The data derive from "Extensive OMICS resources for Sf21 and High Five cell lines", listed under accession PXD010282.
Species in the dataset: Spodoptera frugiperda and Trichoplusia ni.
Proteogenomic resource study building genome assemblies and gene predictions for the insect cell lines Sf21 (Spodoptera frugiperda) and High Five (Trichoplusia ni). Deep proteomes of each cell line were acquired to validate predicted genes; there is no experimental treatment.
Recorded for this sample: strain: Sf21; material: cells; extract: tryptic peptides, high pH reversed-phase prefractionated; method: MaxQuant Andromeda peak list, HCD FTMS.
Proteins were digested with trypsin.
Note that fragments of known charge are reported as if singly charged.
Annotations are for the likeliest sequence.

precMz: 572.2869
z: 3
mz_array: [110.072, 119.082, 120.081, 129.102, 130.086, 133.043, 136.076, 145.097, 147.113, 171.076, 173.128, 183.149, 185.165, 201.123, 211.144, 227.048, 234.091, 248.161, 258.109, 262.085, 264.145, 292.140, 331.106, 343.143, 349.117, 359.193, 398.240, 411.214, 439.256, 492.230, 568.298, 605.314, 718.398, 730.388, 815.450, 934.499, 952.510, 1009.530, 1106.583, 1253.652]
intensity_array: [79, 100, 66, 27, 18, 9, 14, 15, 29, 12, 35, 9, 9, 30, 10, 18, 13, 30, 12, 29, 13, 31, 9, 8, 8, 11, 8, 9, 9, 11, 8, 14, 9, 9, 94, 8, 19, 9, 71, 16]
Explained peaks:
147.113  y(1) +K
248.161  y(2) +T
492.230  y(4) +DE
605.314  y(5) +L
718.398  y(6) +L
815.450  y(7) +P
952.510  y(8) +H
1009.530  y(9) +G
1106.583  y(10) +P
1253.652  y(11) +F
262.085  b(2) +TC[Carbamidomethyl]
349.117  b(3) +S
129.102  y(1)-H2O
130.086  y(1)-NH3
359.193  y(3)-H2O
934.499  y(8)-H2O
331.106  b(3)-H2O
234.091  a(2)
173.128  SL-CO internal
183.149  PL-CO internal
201.123  SL internal
211.144  PL internal
292.140  PGH internal
439.256  PLLD internal
568.298  PLLDE internal
110.072  imm H
120.081  imm F
133.043  imm C(cam)
Likeliest peptide: TC[Carbamidomethyl]SLFPGHPLLDETK - 0.99
Mods: carbamidomethylation on C2
Chemical formula: C76H119N19O24S
Calculated monoisotopic mass: 1713.8396 Da
Error: -0.4 ppm
Source protein: 6-phosphogluconolactonase (LOC118279364, A0A2H1WMK7)
Species: Spodoptera frugiperda
Observed mass: 1713.839 Da
Specificity: one end was not made by the enzyme
Stretches of unproven order: T1-C2, D12-E13